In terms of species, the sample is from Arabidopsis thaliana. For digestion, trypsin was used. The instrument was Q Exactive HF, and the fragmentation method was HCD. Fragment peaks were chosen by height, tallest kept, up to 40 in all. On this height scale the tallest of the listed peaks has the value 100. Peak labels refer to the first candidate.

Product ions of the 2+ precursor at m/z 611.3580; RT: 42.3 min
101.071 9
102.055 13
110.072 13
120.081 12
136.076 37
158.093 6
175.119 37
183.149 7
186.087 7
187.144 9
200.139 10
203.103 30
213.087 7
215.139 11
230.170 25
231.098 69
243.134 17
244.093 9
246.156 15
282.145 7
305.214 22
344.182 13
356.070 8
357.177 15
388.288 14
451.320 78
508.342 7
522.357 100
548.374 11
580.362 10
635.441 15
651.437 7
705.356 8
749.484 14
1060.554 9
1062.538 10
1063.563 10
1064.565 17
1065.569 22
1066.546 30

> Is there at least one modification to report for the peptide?
Yes, as follows: a TMTpro tag on K8.

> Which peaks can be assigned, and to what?
y1 +K(tmtpro) = 451.320, y2 +A = 522.357, y3 +I = 635.441, y4 +N = 749.484, b2 +TE = 231.098, b3 +L = 344.182, b2-H2O = 213.087, a2 = 203.103, int. EL-CO = 215.139, int. EL = 243.134, int. EN = 244.093, int. LEN = 357.177, imm. E = 102.055, cleaved tag = 305.214

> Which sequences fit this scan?
1) TELENIAK(tmtpro) [99%]

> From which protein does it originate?
Oil body-associated protein 2A (OBAP2A, Q941A4), residues 142 to 149 (other genes whose proteins hold it: 1).

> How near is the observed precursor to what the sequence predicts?
With a calculated m/z of 611.3541, the error comes to +6.3 ppm.

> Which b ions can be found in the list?
b2 and b3.

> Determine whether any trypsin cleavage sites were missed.
No missed cleavages.